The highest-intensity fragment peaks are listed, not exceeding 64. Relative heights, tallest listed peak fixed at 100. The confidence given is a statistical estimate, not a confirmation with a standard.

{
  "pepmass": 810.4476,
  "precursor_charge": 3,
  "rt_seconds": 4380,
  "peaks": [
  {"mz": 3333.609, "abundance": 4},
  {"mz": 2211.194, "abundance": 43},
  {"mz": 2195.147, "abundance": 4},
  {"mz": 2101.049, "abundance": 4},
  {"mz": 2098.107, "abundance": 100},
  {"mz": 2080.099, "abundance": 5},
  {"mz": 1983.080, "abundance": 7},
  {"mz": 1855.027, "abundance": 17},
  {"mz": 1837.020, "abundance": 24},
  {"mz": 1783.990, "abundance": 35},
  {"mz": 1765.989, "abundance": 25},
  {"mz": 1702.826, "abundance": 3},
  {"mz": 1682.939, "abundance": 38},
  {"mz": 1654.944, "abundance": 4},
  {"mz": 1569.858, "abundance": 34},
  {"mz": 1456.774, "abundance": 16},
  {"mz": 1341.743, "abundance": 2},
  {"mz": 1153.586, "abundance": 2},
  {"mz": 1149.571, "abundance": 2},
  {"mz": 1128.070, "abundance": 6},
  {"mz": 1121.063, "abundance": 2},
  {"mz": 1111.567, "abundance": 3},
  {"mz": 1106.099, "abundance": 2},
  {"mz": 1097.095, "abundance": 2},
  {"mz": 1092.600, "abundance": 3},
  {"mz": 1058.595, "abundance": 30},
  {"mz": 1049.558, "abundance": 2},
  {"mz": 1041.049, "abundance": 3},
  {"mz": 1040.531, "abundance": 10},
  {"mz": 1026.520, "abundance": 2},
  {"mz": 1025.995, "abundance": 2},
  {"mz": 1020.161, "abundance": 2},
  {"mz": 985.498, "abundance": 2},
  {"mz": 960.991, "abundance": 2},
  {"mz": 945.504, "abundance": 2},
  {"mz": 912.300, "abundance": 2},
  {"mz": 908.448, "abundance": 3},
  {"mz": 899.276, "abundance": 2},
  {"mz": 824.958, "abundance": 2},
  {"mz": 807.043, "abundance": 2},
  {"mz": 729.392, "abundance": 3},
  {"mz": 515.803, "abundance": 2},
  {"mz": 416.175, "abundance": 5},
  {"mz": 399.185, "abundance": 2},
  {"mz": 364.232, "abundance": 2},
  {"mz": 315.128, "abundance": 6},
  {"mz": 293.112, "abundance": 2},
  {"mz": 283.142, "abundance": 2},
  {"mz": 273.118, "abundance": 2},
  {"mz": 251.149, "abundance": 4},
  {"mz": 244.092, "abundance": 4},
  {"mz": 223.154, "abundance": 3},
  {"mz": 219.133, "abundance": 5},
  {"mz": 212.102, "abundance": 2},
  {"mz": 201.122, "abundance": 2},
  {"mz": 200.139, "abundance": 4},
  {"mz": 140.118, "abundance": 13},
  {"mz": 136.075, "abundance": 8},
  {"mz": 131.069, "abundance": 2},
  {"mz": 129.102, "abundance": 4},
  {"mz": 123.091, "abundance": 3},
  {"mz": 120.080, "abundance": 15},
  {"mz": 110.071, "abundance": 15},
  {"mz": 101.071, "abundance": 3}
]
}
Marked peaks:
ion	m/z
y2	219.133
b8	945.504
b9	1058.595
b12	1341.743
b13	1456.774
b14	1569.858
b15	1682.939
b16	1783.990
b17	1855.027
b18	1983.080
b19	2098.107
b19^2	1049.558
b20	2211.194
b20^2	1106.099
y2-18	201.122
b16-18	1765.989
b17-18	1837.020
b19-18	2080.099
b19-17^2	1041.049
b20-18^2	1097.095
a15	1654.944
QD internal	244.092
AQD internal	315.128
PSVD internal	399.185
TAQD internal	416.175
Imm-Q	101.071
Imm-Y	136.075
Best hit: APSKRELYIPSVDLLTAQDLLS
Estimated probability: 0.99
Precursor error: -0.2 ppm
Share of listed intensity explained: 75%
Bond coverage: 11 of 21
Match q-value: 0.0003
Measured neutral mass: 2428.321 Da

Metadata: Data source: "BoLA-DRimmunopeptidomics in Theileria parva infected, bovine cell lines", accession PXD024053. The sample originates from Bos taurus. Enzyme: none (no digestion step).